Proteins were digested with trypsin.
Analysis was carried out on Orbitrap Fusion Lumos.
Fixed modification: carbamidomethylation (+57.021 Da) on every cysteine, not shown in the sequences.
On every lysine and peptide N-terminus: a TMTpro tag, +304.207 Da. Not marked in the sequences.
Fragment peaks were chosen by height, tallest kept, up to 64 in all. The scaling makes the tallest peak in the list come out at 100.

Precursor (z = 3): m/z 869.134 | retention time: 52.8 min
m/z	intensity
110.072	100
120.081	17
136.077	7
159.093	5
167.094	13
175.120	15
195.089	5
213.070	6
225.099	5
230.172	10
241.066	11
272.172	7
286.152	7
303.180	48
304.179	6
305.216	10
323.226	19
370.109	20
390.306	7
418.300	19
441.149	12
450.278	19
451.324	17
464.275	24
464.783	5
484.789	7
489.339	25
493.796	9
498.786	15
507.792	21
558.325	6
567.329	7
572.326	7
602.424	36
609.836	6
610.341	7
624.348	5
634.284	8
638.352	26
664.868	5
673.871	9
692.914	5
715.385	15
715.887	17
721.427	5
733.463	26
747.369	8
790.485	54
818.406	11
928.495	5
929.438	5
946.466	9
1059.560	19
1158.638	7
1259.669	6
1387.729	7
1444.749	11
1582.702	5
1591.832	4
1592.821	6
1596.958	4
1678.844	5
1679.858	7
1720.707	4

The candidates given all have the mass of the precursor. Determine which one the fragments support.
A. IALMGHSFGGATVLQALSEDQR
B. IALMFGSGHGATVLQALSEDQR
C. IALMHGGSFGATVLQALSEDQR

Candidate A.

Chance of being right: 99%
Matched peaks:
mz,ion
110.072,immonium H
120.081,immonium F
167.094,internal-GH-CO
175.120,y1
195.089,internal-GH
225.099,internal-HS
286.152,y2-NH3
303.180,y2
305.216,tag ion
390.306,a1
418.300,b1
464.275,b6++
489.339,b2
498.786,b7-H2O++
507.792,b7++
572.326,b8-H2O++
602.424,b3
609.836,b9++
610.341,b9++ 13C
634.284,y5
638.352,b10++
664.868,b11-H2O++
673.871,b11++
715.385,b12-H2O++
715.887,b12-H2O++ 13C
733.463,b4
747.369,y6
790.485,b5
818.406,y7
929.438,y8-NH3
946.466,y8
1059.560,y9
1259.669,y11
1387.729,y13
1444.749,y14
1591.832,y15
1678.844,y16
1679.858,y16 13C